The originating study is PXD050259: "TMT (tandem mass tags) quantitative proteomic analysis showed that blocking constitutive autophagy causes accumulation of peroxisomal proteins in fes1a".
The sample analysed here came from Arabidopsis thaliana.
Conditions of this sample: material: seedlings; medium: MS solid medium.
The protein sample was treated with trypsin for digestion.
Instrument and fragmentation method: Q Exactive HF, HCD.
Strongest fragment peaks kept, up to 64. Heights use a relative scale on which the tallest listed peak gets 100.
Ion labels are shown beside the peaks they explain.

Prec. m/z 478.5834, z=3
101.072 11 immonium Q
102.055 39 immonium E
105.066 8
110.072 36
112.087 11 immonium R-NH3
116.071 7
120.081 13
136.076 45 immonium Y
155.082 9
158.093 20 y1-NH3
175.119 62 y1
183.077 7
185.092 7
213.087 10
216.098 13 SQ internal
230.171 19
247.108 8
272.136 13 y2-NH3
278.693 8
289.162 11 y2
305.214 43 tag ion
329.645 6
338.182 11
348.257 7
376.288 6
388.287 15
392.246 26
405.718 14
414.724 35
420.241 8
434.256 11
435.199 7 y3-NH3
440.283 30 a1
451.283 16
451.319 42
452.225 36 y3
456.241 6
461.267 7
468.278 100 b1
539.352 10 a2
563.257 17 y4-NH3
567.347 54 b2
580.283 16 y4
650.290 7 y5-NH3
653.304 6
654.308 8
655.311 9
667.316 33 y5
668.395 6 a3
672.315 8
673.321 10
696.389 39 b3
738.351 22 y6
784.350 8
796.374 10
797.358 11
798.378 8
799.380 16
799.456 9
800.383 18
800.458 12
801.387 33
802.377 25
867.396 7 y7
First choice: [TMTpro]-YVEASQYNR, probability 99%
Formula: C57[13C]7H97N15[15N]2O20
Cleavages seen: 8 of 8
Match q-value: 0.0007
Observed mass: 1432.728 Da